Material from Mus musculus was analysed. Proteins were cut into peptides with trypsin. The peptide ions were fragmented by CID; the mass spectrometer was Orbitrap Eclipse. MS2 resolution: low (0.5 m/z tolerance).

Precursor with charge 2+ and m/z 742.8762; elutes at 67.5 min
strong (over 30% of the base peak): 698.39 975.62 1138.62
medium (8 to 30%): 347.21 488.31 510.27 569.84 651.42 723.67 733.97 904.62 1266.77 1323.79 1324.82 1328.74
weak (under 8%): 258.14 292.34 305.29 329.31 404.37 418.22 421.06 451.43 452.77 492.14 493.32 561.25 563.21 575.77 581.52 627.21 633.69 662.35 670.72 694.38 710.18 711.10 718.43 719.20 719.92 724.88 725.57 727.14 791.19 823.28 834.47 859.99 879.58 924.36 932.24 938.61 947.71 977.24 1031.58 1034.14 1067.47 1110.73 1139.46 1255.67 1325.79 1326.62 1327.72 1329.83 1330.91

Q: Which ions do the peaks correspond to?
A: 347.21 -> y3 +QEA; 510.27 -> y4 +Y; 694.38 -> y6 +LA; 823.28 -> y7 +E; 662.35 -> b3 +[TMTpro]-EEV; 904.62 -> b5 +EL; 975.62 -> b6 +A; 1138.62 -> b7 +Y; 1266.77 -> b8 +Q; 329.31 -> y3-H2O; 733.97 -> prec-H2O^2; 1139.46 -> b7 iso1

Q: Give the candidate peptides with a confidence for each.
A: [TMTpro]-EEVELAYQEA
How sure: almost certain, 99%

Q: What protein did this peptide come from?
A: Selenide, water dikinase 2 (Sephs2, P97364), residues 285 to 294.

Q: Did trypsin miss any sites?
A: None.

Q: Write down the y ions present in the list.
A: y3, y4, y6 and y7.

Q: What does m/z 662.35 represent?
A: m/z 662.35, ion b3, the first 3 residues (EEV), charge 1+.